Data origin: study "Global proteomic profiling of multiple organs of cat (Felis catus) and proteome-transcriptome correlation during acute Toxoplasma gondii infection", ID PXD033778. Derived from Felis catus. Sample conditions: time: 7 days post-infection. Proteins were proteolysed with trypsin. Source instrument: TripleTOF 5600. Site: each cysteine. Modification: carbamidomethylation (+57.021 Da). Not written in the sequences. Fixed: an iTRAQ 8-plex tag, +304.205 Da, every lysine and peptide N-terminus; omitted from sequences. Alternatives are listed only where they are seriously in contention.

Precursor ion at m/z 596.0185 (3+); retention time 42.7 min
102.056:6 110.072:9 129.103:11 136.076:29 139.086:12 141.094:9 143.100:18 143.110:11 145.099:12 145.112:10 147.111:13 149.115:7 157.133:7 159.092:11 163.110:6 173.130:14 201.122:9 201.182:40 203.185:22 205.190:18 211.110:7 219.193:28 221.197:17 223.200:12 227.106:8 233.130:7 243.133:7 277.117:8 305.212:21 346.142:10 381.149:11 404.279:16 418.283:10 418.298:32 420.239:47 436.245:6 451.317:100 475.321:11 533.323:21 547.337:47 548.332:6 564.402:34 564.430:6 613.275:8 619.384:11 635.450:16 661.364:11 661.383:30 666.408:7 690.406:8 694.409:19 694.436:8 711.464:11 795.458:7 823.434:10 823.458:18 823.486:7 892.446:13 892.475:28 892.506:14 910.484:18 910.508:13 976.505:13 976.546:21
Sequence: DLQLSDVFLK (strong)
Chemical formula: C68[13C]14H136N18[15N]2O23; Calculated monoisotopic mass: 1785.0498 Da; Intensity explained: 25%; Protein: Complement component C6 (C6, A0ABI7YTL9); Location: 330-339; Species: Felis catus; Measured neutral mass: 1785.034 Da; Stretches of unproven order: L4-V7
Peak assignments: 305.212 intact tag; 420.239 b1; 451.317 y1; 533.323 b2; 564.402 y2; 661.383 b3; 711.464 y3